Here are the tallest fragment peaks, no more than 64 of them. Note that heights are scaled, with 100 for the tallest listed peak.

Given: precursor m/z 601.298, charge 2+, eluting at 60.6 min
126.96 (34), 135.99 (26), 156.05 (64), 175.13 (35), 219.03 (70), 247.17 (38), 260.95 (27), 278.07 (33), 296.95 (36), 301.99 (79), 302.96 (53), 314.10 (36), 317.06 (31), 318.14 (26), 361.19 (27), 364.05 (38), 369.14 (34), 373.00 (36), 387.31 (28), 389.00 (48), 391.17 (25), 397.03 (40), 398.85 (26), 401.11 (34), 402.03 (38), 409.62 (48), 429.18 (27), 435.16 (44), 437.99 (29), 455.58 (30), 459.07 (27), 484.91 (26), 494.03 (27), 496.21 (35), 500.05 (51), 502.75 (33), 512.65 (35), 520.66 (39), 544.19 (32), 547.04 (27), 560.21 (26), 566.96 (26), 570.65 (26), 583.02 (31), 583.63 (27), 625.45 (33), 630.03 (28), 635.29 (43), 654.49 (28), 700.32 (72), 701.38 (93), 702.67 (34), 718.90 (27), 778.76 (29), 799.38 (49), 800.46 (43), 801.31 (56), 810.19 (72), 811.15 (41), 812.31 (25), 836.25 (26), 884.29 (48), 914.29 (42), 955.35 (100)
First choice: M[+15.9949]VAALVADTSAH
Estimated probability: 98%
Cleavages seen: 6 of 11
From protein: UDP-N-acetylmuramoyl-tripeptide--D-alanyl-D-alanine ligase (murF, Q0K6M0)
Residues: 455-466
Taxon: Cupriavidus necator
Order taken from the database: M1-V2, V6-T9, S10-A11
Fragment annotation: 156.05 -> y1; 219.03 -> a2; 247.17 -> b2; 314.10 -> y3; 361.19 -> a4; 389.00 -> b4; 700.32 -> y7; 884.29 -> y9; 955.35 -> y10

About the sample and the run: This one is from Cupriavidus necator H16. Sample conditions: strain: H16 (ATCC 17699); material: cell pellet; medium: defined minimal medium DSM 55 modified. Digestion enzyme: trypsin. Spectrometer: Orbitrap Fusion Lumos. MS2 resolution: low (0.5 m/z tolerance).